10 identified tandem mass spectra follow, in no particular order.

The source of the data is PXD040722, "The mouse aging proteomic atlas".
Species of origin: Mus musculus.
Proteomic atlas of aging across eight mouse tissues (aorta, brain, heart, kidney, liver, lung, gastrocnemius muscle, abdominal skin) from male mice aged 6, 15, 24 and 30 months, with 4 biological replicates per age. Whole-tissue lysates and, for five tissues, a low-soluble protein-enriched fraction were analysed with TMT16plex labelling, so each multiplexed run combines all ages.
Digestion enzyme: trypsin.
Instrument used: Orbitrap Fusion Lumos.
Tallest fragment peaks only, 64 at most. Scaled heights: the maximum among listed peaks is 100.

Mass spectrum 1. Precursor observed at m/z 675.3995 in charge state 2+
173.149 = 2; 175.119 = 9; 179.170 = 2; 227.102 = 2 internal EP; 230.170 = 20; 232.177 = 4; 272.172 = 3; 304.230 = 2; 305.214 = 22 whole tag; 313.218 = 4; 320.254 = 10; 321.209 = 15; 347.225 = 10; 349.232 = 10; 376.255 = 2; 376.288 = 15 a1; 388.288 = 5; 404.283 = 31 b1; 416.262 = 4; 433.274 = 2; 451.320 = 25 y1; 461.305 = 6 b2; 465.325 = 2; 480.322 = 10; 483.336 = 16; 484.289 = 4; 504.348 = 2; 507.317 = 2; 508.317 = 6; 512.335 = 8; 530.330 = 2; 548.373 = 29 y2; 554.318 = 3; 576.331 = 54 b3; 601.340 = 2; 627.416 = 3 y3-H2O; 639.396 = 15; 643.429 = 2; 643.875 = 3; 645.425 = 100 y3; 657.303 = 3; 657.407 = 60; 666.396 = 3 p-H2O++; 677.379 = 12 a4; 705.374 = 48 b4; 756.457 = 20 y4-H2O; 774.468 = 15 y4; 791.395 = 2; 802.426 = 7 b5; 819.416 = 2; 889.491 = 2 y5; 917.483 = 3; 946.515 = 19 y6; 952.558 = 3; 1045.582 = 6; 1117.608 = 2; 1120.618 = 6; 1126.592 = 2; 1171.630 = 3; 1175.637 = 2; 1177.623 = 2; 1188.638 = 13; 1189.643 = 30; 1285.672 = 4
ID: (tmtpro)-VGDEPPK(tmtpro), 0.99
Backbone bonds with an ion: 6 of 6

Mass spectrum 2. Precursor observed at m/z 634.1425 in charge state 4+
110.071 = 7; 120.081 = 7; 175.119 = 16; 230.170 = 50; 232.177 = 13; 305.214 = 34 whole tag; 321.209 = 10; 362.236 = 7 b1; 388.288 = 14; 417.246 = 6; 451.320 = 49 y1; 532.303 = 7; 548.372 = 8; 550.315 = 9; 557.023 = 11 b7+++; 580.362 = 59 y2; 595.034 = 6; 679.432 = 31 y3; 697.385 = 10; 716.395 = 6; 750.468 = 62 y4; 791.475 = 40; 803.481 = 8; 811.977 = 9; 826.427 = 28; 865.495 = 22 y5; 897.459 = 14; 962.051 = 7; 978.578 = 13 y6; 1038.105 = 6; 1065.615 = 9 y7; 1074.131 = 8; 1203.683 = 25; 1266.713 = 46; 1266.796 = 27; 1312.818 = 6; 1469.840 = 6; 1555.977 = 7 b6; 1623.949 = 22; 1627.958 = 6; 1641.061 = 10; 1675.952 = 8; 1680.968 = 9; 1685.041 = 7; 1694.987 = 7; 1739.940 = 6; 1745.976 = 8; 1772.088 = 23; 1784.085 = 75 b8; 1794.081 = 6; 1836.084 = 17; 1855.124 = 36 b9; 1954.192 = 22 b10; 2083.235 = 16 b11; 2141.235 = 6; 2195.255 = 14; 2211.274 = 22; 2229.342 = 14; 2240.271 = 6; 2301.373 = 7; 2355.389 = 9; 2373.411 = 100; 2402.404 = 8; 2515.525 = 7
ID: (tmtpro)-GK(tmtpro)NK(tmtpro)QSLDAVEK(tmtpro), 0.99
Backbone bonds with an ion: 8 of 11

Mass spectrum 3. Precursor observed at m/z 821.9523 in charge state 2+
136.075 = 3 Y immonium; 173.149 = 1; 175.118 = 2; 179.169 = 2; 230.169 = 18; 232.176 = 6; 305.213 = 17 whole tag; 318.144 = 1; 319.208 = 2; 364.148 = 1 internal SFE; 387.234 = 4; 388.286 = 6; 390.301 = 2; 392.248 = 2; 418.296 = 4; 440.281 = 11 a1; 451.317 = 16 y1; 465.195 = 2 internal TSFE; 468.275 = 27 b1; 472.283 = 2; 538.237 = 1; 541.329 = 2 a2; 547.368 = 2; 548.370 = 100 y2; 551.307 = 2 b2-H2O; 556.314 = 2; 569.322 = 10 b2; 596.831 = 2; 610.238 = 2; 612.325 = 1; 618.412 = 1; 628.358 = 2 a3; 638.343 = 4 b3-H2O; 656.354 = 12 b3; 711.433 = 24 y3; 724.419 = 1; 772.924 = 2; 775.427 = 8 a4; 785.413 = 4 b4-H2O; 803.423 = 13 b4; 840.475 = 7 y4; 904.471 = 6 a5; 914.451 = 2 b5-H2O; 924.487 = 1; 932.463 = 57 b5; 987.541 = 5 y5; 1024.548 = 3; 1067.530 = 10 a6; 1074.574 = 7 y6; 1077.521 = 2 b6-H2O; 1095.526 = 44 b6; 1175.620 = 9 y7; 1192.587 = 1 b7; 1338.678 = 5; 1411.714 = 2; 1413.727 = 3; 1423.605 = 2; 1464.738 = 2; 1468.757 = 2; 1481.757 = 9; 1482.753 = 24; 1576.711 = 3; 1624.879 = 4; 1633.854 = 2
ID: (tmtpro)-YTSFEYPK(tmtpro), 0.99
Backbone bonds with an ion: 7 of 7

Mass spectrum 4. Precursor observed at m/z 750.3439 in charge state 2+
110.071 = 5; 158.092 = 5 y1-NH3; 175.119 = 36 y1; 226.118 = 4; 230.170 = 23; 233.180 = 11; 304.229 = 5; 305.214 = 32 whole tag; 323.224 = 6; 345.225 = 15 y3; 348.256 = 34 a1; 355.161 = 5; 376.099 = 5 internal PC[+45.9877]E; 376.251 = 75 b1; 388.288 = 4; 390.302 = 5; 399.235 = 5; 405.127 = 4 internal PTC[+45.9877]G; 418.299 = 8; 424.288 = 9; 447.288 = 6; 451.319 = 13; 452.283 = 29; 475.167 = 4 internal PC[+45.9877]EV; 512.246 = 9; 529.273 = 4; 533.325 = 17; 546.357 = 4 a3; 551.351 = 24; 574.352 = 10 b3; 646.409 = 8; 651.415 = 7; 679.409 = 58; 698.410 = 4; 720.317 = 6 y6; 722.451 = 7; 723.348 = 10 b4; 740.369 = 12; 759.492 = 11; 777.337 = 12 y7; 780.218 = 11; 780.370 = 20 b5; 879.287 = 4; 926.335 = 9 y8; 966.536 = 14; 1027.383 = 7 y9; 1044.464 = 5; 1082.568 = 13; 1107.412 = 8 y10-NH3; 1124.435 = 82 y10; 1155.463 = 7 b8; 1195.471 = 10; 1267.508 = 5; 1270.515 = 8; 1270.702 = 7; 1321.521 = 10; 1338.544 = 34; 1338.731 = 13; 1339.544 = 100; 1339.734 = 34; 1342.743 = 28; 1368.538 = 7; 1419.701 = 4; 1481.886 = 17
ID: [+304.2071]-APTC[+45.9877]GPC[+45.9877]EVAR, 0.90

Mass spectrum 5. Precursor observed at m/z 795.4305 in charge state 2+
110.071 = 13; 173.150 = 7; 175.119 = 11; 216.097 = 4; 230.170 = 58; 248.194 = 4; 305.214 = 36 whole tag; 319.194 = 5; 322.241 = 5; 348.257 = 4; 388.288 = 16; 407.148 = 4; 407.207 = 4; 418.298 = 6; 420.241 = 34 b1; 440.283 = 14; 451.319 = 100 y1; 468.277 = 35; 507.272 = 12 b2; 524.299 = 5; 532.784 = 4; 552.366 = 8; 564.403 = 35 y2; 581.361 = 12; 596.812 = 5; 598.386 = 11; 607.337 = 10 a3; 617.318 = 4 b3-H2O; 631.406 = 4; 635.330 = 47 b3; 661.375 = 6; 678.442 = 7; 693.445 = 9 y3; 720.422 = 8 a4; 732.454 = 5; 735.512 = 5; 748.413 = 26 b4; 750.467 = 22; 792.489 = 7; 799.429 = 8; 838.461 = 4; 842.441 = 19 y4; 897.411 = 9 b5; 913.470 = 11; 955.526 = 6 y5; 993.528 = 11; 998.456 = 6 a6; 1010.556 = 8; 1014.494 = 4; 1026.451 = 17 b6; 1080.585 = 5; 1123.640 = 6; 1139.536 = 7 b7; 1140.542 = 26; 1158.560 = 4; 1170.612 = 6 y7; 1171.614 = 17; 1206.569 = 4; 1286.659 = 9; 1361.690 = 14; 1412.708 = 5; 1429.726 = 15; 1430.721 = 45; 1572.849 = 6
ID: [+304.2071]-DSQIC[+45.9877]ELK[+304.2071], 0.90

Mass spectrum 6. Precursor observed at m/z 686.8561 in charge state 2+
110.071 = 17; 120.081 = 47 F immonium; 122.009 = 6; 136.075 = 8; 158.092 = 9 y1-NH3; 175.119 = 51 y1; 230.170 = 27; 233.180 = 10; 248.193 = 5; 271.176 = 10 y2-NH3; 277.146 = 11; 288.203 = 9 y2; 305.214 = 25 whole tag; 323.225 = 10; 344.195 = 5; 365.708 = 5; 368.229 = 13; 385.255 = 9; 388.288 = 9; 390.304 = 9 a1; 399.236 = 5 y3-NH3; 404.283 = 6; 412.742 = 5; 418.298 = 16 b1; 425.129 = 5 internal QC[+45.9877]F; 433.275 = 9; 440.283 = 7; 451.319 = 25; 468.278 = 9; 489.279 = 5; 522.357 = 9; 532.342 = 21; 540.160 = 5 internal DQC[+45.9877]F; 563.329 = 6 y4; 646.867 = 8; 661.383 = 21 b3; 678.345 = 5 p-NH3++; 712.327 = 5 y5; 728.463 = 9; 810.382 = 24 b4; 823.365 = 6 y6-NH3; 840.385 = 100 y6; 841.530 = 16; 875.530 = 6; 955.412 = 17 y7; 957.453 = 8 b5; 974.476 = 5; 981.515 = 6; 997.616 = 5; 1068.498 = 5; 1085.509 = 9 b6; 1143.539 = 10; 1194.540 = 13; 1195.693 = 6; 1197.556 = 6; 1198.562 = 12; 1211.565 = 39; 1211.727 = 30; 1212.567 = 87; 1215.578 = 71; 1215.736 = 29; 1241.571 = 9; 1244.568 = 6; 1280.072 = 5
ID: [+304.2071]-LDQC[+45.9877]FQLR, 0.90

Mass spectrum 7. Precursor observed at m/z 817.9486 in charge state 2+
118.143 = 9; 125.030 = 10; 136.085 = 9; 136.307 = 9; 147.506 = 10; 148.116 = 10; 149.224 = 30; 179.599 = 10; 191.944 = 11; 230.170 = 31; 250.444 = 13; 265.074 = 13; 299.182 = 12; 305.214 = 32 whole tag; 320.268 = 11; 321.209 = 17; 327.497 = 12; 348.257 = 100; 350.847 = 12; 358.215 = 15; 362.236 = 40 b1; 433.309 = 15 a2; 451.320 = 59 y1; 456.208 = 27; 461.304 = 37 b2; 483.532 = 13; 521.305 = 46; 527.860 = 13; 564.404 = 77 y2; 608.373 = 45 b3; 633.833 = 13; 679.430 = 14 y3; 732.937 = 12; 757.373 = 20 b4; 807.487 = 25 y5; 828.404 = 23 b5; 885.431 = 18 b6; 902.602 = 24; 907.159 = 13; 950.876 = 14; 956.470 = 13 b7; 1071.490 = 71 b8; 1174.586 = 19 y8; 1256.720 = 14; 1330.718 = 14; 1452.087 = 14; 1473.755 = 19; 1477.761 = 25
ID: [+304.2071]-GVFC[+45.9877]AGADLK[+304.2071], 0.90

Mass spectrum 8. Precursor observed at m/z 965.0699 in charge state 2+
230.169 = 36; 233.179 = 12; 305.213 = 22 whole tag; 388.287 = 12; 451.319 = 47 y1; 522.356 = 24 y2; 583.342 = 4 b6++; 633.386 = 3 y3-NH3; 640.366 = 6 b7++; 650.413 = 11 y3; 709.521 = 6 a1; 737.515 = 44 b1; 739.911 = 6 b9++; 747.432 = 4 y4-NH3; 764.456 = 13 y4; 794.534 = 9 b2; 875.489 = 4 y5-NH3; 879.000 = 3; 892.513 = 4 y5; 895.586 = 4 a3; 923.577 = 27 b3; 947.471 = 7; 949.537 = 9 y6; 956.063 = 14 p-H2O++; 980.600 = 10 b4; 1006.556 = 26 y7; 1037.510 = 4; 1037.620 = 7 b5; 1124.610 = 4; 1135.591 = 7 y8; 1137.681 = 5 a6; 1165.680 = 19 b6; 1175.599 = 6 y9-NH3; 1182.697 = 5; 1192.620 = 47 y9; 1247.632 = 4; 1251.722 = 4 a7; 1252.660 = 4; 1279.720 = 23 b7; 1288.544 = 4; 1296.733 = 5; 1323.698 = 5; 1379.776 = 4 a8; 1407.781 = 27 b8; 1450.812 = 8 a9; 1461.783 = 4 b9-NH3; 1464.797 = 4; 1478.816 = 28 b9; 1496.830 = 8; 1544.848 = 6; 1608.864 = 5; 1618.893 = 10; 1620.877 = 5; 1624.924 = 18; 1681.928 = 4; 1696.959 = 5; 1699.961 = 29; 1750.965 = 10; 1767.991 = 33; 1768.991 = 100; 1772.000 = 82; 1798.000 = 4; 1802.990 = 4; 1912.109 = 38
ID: (tmtpro)-K(tmtpro)GEGGQNQAK(tmtpro), 0.99
Backbone bonds with an ion: 9 of 9

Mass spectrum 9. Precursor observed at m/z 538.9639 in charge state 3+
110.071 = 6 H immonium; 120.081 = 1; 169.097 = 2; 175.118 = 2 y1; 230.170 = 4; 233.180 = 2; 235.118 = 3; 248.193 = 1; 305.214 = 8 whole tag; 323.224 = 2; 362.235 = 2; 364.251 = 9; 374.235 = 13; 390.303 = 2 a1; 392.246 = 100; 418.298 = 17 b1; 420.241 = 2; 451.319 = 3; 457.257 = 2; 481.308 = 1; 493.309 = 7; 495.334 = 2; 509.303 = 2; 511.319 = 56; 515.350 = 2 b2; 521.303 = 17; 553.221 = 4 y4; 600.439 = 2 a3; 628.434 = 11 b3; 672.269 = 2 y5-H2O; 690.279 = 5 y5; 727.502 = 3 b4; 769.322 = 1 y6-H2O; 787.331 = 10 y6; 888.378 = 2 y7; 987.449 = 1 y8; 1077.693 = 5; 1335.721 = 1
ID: [+304.2071]-LPLVTPHTQC[+45.9877]R, 0.90

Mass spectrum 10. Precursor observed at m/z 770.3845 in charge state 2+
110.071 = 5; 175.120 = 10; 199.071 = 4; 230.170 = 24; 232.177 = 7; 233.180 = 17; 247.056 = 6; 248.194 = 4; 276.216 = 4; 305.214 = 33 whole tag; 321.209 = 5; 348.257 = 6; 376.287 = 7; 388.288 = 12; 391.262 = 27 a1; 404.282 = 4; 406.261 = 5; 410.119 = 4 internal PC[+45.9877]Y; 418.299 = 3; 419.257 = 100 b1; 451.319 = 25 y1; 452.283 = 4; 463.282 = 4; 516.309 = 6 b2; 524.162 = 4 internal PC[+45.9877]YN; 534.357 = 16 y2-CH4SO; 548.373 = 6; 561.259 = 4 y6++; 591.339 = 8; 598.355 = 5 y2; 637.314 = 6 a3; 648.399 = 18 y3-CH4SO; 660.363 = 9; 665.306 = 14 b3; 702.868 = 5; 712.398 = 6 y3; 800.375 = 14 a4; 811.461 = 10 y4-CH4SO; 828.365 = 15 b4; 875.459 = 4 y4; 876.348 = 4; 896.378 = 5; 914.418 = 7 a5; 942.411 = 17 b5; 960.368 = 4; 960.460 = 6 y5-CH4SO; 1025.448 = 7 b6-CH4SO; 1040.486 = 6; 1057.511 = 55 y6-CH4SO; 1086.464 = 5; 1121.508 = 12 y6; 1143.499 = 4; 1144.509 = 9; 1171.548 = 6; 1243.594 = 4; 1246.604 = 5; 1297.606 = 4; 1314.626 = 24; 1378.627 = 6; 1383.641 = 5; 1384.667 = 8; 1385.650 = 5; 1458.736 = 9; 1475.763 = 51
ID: [+304.2071]-NPC[+45.9877]YNM[+15.9949]K[+304.2071], 0.90